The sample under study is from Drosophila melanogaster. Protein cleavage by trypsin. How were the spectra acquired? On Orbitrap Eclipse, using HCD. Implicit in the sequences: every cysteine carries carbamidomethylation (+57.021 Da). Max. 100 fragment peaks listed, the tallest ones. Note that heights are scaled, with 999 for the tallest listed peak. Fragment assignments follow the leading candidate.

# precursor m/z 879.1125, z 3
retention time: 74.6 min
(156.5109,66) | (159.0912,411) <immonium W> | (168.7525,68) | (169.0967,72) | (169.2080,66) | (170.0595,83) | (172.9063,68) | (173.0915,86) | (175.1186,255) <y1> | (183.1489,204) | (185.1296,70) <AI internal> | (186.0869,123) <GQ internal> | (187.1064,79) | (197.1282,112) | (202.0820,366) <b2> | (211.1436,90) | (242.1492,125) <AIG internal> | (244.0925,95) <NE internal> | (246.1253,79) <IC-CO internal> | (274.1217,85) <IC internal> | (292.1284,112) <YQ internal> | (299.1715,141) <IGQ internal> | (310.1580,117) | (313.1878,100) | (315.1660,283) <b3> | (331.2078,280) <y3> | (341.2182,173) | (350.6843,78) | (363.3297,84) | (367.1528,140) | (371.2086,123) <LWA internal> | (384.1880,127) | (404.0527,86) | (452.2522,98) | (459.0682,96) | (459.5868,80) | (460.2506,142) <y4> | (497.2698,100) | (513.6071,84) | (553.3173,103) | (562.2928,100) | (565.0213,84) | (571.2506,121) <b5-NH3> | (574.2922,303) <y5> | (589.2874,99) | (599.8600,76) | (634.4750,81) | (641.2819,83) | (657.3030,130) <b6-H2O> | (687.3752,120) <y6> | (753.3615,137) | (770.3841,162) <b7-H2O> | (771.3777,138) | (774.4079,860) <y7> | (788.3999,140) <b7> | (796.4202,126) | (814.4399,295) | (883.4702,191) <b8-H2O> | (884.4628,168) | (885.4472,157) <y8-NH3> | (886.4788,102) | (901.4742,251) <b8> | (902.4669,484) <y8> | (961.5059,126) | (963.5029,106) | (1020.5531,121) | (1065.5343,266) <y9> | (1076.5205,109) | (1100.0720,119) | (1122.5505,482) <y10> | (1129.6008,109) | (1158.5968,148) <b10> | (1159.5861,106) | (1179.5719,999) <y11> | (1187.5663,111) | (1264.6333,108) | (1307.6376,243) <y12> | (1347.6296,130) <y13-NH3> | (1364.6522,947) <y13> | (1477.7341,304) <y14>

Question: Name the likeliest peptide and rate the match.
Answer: SNICLSILWAIGQGGYQSLNEGVR [firm, 99%]

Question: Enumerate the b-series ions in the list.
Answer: b2, b3, b7, b8 and b10.